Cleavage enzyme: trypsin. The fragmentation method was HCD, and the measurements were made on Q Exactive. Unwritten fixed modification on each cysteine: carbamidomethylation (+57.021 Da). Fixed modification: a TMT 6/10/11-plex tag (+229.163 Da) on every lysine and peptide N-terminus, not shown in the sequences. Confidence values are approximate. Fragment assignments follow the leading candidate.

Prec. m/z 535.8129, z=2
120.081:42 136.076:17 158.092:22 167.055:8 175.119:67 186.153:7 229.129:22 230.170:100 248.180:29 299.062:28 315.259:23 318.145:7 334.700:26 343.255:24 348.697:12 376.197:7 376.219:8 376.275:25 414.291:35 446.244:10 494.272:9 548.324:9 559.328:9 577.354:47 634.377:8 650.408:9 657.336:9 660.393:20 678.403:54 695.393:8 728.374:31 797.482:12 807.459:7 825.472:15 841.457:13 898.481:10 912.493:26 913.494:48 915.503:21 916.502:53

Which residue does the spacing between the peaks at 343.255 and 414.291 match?
Gap 71.036: alanine (A), residue mass 71.037.

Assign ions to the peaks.
  175.119 y1 +R
  494.272 y4 +TFA
  657.336 y5 +Y
  728.374 y6 +A
  343.255 b1 +I
  414.291 b2 +A
  577.354 b3 +Y
  678.403 b4 +T
  825.472 b5 +F
  158.092 y1-NH3
  229.129 y2-NH3
  376.197 y3-NH3
  660.393 b4-H2O
  807.459 b5-H2O
  315.259 a1
  650.408 a4
  120.081 Imm-F
  136.076 Imm-Y
  230.170 whole tag

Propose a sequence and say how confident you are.
IAYTFAR [0.99]

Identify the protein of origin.
Lon protease homolog, mitochondrial (LONP1, P36776), residues 816 to 822.

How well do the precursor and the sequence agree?
The computed m/z is 535.8134; the error is therefore -1.0 ppm.

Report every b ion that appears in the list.
b1, b2, b3, b4 and b5.

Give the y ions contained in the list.
y1, y4, y5 and y6.